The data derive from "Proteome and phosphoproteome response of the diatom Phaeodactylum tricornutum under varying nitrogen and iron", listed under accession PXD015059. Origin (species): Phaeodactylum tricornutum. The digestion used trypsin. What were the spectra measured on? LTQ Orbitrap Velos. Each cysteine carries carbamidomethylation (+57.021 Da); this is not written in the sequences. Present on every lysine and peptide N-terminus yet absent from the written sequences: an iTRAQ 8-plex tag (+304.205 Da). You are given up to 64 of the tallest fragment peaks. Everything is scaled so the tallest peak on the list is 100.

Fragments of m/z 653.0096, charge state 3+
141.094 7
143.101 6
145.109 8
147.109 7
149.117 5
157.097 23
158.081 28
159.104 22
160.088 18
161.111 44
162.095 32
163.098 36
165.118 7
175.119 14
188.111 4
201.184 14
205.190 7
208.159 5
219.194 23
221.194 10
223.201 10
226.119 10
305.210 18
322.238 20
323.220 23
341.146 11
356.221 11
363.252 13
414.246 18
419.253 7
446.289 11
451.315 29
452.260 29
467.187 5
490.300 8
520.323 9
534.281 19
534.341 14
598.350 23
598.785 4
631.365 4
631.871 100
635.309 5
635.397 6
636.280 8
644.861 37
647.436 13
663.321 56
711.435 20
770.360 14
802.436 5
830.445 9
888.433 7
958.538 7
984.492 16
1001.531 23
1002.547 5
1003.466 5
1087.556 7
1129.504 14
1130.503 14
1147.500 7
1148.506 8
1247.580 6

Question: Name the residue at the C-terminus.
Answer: Lysine, written K.

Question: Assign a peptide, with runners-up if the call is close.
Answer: NDEPQDGSVLM[Oxidation]K
Certainty: 0.99

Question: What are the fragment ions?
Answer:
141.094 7 unassigned
143.101 6 unassigned
145.109 8 unassigned
147.109 7 unassigned
149.117 5 unassigned
157.097 23 unassigned
158.081 28 unassigned
159.104 22 unassigned
160.088 18 unassigned
161.111 44 unassigned
162.095 32 unassigned
163.098 36 unassigned
165.118 7 unassigned
175.119 14 unassigned
188.111 4 unassigned
201.184 14 unassigned
205.190 7 unassigned
208.159 5 unassigned
219.194 23 unassigned
221.194 10 unassigned
223.201 10 unassigned
226.119 10 unassigned
305.210 18 intact tag
322.238 20 unassigned
323.220 23 unassigned
341.146 11 PQD internal
356.221 11 y3 2+
363.252 13 unassigned
414.246 18 unassigned
419.253 7 b1
446.289 11 unassigned
451.315 29 y1
452.260 29 unassigned
467.187 5 unassigned
490.300 8 unassigned
520.323 9 unassigned
534.281 19 b2
534.341 14 unassigned
598.350 23 y2
598.785 4 unassigned
631.365 4 unassigned
631.871 100 unassigned
635.309 5 unassigned
635.397 6 unassigned
636.280 8 unassigned
644.861 37 unassigned
647.436 13 y3-CH4SO
663.321 56 b3
711.435 20 y3
770.360 14 unassigned
802.436 5 unassigned
830.445 9 unassigned
888.433 7 b5
958.538 7 unassigned
984.492 16 unassigned
1001.531 23 unassigned
1002.547 5 unassigned
1003.466 5 b6
1087.556 7 unassigned
1129.504 14 b8-H2O
1130.503 14 b8-H2O M+1
1147.500 7 unassigned
1148.506 8 unassigned
1247.580 6 unassigned

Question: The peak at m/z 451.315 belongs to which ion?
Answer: m/z 451.315 is labelled y1, which refers to the last residue (K), charge 1+.

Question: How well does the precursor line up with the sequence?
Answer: The mass error is -0.7 ppm, as the calculated m/z is 653.0101.

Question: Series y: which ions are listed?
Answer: y1, y2 and y3.